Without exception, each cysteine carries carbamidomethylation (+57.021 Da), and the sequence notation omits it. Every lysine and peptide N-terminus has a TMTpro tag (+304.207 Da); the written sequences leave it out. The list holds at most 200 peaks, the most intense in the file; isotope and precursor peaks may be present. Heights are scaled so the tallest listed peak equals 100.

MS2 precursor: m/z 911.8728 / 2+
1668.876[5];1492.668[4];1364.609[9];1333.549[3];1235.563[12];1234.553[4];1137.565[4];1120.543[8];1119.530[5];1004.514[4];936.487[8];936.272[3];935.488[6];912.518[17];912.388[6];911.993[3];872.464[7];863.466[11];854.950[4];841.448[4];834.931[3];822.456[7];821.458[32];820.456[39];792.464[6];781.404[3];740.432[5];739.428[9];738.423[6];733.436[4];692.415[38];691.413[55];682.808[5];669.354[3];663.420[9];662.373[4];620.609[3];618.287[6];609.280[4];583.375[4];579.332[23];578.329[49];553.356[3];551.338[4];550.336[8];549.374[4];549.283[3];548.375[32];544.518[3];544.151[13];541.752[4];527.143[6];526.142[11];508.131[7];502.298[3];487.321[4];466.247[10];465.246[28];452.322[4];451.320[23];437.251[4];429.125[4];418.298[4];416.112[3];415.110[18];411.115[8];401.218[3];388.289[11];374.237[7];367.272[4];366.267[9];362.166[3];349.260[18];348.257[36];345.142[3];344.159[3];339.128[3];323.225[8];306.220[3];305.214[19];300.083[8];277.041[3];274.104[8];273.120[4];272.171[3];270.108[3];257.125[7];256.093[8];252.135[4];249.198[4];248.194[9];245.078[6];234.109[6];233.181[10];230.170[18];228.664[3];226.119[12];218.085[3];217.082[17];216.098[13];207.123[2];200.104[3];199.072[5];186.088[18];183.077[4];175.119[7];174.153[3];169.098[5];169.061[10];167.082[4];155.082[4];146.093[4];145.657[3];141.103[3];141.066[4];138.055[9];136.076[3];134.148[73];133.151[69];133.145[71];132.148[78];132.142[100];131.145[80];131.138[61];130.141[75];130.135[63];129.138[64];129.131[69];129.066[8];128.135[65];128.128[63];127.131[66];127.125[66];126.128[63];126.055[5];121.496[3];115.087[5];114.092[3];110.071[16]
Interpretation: CLIEDS(ph)DDEAGQS
ID confidence: firm
Molecular formula: C63[13C]7H113N16[15N]2O34PS | Theoretical neutral mass: 1821.7300 Da | Precursor mass error: +0.5 ppm | Bonds covered: 7 of 12 | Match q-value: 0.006 | From protein: Cytoplasmic tRNA 2-thiolation protein 2 (CTU2, Q2VPK5) | Location: 503-515 | Taxon: Homo sapiens | Neutral mass: 1821.731 Da | Cleavage: one end was not made by the enzyme | Stretches of unproven order: S6-E9, A10-G11, Q12-S13
Assignments: 132.142 reporter, 131.145 reporter, 132.148 reporter, 130.141 reporter, 134.148 reporter, 133.145 reporter, 129.131 reporter, 133.151 reporter, 127.131 reporter, 127.125 reporter, 128.135 reporter, 129.138 reporter, 126.128 reporter, 130.135 reporter, 128.128 reporter, 131.138 reporter, 691.413 b3, 578.329 b2, 820.456 b4, 692.415 b3 13C, 821.458 b4 13C, 465.246 b1, 579.332 b2 13C, 305.214 tag ion, 217.082 y2-NH3, 216.098 y2-H2O, 466.247 b1 13C, 663.420 a3, 274.104 y3-NH3, 550.336 a2, 822.456 b4 13C2, 257.125 int(AGQ), 935.488 b5, 234.109 y2, 792.464 a4, 1119.530 b7-H3PO4, 1234.553 b8-H3PO4, 551.338 a2 13C, 437.251 a1, 273.120 y3-H2O, 306.220 tag ion 13C, 218.085 y2-NH3 13C, 345.142 y4-NH3, 344.159 y4-H2O, 362.166 y4

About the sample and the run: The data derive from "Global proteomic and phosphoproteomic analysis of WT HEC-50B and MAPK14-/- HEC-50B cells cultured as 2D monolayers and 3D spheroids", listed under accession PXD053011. The sample was prepared from Homo sapiens. Sample details: strain: HEC-50B; material: cells; time: 12 days culture; extract: phosphopeptides (Fe-NTA enrichment); mixed conditions: wild type and MAPK14 knockout, 2D monolayer and 3D spheroid; fraction: 3. Cleavage enzyme: trypsin. Recorded with HCD fragmentation (instrument: Orbitrap Exploris 480).